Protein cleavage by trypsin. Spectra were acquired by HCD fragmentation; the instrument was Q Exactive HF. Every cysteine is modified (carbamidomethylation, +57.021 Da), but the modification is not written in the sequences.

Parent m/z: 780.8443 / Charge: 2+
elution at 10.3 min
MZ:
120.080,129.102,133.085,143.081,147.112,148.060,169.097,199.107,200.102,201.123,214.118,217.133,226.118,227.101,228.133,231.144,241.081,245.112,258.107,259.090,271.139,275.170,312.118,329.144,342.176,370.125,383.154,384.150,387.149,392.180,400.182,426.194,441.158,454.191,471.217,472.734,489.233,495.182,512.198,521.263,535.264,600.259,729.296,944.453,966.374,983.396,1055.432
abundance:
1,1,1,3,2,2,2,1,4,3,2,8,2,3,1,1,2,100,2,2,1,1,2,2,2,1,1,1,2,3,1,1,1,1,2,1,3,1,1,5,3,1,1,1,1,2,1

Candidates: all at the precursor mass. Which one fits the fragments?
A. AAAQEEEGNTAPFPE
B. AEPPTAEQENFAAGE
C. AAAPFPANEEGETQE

A. Matched b and y ions by option: 10 for A, 1 for B and 3 for C.

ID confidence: 0.99
Identified fragments: 148.060 y1 +E | 245.112 y2 +P | 392.180 y3 +F | 489.233 y4 +P | 143.081 b2 +AA | 214.118 b3 +A | 342.176 b4 +Q | 471.217 b5 +E | 600.259 b6 +E | 729.296 b7 +E | 227.101 y2-H2O | 454.191 b5-NH3 | 983.396 b10-H2O | 1055.432 b11-NH3 | 169.097 int(AP) | 200.102 int(AQ) | 241.081 int(EE-H2O) | 258.107 int(QE) | 259.090 int(EE) | 271.139 int(AAQ) | 329.144 int(AQE) | 387.149 int(QEE) | 400.182 int(AAQE) | 120.080 Imm-F